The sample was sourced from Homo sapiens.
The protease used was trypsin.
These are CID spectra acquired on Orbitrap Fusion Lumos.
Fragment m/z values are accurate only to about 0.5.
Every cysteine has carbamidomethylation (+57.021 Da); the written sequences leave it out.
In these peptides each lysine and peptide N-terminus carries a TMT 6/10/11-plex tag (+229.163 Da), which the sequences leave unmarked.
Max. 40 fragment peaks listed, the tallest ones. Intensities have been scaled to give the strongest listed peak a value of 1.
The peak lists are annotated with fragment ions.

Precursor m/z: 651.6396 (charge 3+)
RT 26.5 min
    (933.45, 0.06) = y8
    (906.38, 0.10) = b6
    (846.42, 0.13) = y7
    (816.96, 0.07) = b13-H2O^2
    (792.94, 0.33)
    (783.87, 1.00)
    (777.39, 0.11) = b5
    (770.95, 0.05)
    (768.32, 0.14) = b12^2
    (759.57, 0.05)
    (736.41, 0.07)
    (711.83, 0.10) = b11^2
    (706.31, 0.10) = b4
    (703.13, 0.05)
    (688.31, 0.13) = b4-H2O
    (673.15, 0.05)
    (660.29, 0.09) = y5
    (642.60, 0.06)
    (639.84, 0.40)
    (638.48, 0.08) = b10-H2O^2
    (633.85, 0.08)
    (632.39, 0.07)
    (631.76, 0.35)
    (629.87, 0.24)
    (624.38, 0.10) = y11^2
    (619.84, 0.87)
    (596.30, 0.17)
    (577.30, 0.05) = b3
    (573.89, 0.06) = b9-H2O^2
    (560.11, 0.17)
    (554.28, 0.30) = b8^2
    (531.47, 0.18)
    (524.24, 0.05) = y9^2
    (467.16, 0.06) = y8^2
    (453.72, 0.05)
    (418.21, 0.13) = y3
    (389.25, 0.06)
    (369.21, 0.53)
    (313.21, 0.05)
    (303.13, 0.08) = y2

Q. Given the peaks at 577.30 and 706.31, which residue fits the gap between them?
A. The step is 129.01; glutamate (E) has residue mass 129.04 and matches it.

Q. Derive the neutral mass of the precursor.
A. Take the m/z, subtract 1.00728, multiply what remains by 3, and you get 1951.897 Da.

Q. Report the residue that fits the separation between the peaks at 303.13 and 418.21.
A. The difference is 115.08, which corresponds to aspartate (D), residue mass 115.03.

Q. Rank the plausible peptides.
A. SPYEAENSGEELDQR (very high, 99%)

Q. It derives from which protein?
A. Myoneurin (MYNN, Q9NPC7), residues 282 to 296.